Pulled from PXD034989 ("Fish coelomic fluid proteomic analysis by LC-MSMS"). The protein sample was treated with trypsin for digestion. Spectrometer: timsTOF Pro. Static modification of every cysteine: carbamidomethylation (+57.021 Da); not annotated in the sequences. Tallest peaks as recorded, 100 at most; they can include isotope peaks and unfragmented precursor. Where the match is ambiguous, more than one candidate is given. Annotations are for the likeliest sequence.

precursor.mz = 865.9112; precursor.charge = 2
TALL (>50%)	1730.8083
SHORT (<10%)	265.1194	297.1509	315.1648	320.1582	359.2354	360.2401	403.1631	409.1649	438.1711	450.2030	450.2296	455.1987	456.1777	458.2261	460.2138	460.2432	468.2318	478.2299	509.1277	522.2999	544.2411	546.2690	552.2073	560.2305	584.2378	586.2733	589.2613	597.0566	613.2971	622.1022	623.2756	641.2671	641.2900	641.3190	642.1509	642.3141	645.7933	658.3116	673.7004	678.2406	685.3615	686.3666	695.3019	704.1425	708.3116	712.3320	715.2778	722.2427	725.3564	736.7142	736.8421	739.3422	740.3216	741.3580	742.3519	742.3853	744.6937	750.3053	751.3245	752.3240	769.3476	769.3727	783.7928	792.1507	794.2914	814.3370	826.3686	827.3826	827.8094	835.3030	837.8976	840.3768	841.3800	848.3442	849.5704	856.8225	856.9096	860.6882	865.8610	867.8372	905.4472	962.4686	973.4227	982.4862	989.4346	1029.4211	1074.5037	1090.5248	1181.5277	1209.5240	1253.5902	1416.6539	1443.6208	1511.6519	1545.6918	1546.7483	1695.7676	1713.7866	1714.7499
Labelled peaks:
m/z 297.15: b3-H2O
m/z 315.16: b3
m/z 359.24: y3
m/z 360.24: y3 iso1
m/z 450.23: a4
m/z 456.18: internal EYY
m/z 460.21: b4-H2O
m/z 478.23: b4
m/z 522.30: y4
m/z 613.30: a5
m/z 623.28: b5-H2O
m/z 641.29: b5
m/z 685.36: y5
m/z 686.37: y5 iso1
m/z 725.36: y6-NH3
m/z 741.36: a6
m/z 742.39: y6
m/z 769.35: b6
m/z 826.37: b7
m/z 856.91: precursor-H2O^2
m/z 905.45: y7
m/z 962.47: y8
m/z 989.43: b8
m/z 1029.42: b9-NH3
m/z 1090.52: y9
m/z 1181.53: a10
m/z 1209.52: b10
m/z 1253.59: y10
m/z 1416.65: y11
m/z 1443.62: b12
m/z 1545.69: y12
m/z 1730.81: precursor
Suggested sequence: GKEYYQGYGYYAIR
Estimated confidence: firm, 99%
Alternative assignments: none in contention
Chemical formula: C82H111N19O23 | Calculated monoisotopic mass: 1729.8100 Da | Backbone bonds with an ion: 11 of 13 | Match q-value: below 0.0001 | Protein match: Alpha-2-macroglobulin-like (A0A8C9XB82) | Location: 635-648 | Observed mass: 1729.808 Da | Order not fixed by the main ion series: G1-K2, I13-R14